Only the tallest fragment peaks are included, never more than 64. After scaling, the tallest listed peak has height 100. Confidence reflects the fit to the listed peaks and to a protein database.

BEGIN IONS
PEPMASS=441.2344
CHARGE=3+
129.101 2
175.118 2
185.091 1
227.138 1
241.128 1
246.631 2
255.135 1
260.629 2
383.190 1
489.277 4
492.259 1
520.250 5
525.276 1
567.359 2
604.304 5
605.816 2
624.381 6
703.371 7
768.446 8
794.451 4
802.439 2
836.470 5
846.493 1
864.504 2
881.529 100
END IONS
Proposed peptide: [+26.0157]-VEQHVVDGKER
Probability: 85%
Could also be: none of these [15%]
Theoretical neutral mass: 1320.6786 Da
Mass error: +2.1 ppm
Cleavages seen: 7 of 10
Taxon: Homo sapiens
Measured neutral mass: 1320.681 Da
Order not shown by the fragments: V1-E2, G8-E10
Peak identities:
- 175.118: y(1)
- 489.277: y(4)
- 604.304: y(5)
- 703.371: y(6)
- 802.439: y(7)
- 255.135: b(2)
- 383.190: b(3)
- 520.250: b(4)
- 260.629: b(4)(2+)
- 525.276: y(9)-18(2+)
- 227.138: a(2)
- 492.259: a(4)

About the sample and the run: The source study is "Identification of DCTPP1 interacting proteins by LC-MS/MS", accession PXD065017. Sample species: Homo sapiens. Sample details: strain: HTR-8/SVneo; material: cell lysate; treatment: anti-HA immunoprecipitation; extract: anti-HA immunoprecipitate, in-gel tryptic digest. The peptides come from proteins digested with trypsin. The data come from Orbitrap Eclipse. These are deconvoluted peaks, so an ion of higher charge, the precursor included, can appear at its 1+ m/z.